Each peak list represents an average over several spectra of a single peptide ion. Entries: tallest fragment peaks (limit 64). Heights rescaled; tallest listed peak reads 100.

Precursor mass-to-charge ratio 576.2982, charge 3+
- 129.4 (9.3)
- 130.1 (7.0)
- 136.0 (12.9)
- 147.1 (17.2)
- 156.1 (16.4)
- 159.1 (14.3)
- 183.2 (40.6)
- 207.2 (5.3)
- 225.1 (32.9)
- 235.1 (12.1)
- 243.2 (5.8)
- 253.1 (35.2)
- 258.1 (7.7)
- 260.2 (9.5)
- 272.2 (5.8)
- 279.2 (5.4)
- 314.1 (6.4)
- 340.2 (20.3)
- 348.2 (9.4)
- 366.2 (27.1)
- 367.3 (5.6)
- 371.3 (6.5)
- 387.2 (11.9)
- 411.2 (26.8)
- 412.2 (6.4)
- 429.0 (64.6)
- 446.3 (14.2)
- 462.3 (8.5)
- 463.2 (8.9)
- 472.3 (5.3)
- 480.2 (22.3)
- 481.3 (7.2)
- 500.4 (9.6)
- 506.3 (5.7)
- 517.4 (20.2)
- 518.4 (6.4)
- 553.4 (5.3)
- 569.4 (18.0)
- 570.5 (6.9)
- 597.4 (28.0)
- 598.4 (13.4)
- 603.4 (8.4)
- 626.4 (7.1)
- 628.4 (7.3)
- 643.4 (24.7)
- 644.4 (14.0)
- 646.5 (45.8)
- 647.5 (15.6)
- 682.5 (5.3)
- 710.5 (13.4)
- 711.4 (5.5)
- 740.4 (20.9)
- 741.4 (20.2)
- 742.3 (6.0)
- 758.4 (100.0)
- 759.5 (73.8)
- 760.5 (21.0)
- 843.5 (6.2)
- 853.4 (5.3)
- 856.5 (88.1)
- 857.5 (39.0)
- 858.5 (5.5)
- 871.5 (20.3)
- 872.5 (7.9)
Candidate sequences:
#1 N(+0.98)HINYDIPLEAWIK (secure)
Molecular formula: C81H119N19O23
Calculated monoisotopic mass: 1725.8726 Da
Order taken from the database: N1-H2
Labelled peaks: 130.1 [y1-NH3]; 136.0 [imm. Y]; 147.1 [y1]; 159.1 [imm. W]; 225.1 [a2]; 235.1 [b2-H2O]; 243.2 [y2-NH3]; 253.1 [b2]; 260.2 [y2]; 348.2 [b3-H2O]; 366.2 [b3]; 367.3 [b3 iso1]; 429.0 [y7^2+]; 446.3 [y3]; 462.3 [b4-H2O]; 463.2 [b4-NH3]; 480.2 [b4]; 481.3 [b4 iso1]; 517.4 [y4]; 518.4 [y4 iso1]; 626.4 [b5-NH3]; 628.4 [y5-H2O]; 643.4 [b5]; 646.5 [y5]; 647.5 [y5 iso1]; 740.4 [b6-H2O]; 758.4 [b6]; 759.5 [y6]; 760.5 [y6 iso1]; 853.4 [b7-H2O]; 856.5 [y7]; 857.5 [y7 iso1]; 871.5 [b7]; 872.5 [b7 iso1]

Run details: The specimen is from Zea mays. MS/MS fragmentation: HCD. Fragments were measured at unit resolution, so match them within 0.5 m/z.